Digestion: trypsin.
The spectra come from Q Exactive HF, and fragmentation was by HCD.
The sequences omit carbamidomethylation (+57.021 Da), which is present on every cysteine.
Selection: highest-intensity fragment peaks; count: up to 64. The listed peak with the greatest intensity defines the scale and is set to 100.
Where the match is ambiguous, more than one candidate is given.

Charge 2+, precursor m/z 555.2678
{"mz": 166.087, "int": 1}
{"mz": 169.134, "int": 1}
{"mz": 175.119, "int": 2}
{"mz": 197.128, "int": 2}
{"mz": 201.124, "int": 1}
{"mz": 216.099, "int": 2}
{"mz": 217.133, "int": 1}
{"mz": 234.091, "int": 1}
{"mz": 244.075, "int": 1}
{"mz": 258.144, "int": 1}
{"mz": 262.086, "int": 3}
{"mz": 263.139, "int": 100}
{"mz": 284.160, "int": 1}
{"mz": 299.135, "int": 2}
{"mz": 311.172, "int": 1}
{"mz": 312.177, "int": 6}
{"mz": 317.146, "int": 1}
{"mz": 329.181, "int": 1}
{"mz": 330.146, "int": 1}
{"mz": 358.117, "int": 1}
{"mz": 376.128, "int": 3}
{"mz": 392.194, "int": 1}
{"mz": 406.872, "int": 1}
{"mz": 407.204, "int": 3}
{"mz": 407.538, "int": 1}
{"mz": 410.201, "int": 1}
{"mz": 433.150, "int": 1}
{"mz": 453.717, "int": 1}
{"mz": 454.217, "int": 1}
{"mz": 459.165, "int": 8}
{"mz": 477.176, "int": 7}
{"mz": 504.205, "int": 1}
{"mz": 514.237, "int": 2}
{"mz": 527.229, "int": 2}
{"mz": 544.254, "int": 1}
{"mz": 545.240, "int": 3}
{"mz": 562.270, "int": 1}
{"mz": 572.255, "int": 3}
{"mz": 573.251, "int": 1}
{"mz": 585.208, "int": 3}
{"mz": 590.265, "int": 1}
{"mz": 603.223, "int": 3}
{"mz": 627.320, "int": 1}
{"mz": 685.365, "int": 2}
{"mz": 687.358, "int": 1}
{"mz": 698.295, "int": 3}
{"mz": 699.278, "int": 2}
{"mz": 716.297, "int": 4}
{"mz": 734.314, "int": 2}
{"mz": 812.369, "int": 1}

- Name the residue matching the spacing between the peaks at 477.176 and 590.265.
  gap=113.089; residue=leucine or isoleucine (L/I); residue mass=113.084

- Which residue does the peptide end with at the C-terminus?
  Phenylalanine (F)

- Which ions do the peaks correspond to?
  166.087 (y1 +F) | 263.139 (y2 +P) | 262.086 (b2 +CT) | 376.128 (b3 +N) | 477.176 (b4 +T) | 590.265 (b5 +I) | 734.314 (b7 +SG) | 244.075 (b2-H2O) | 358.117 (b3-H2O) | 459.165 (b4-H2O) | 572.255 (b5-H2O) | 716.297 (b7-H2O) | 234.091 (a2) | 201.124 (internal-IS) | 216.099 (internal-TN) | 258.144 (internal-ISG) | 299.135 (internal-TNT-H2O) | 311.172 (internal-NTI-H2O) | 317.146 (internal-TNT) | 329.181 (internal-NTI)

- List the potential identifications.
  1. CTNTISGIPF	99%

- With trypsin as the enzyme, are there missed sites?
  No missed sites.

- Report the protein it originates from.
  Chemokine subfamily B Cys-X-Cys (Ppbp, Q9EQI5), residues 54 to 63.

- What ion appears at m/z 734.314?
  m/z 734.314 = b7; the first 7 residues (CTNTISG), charge 1+.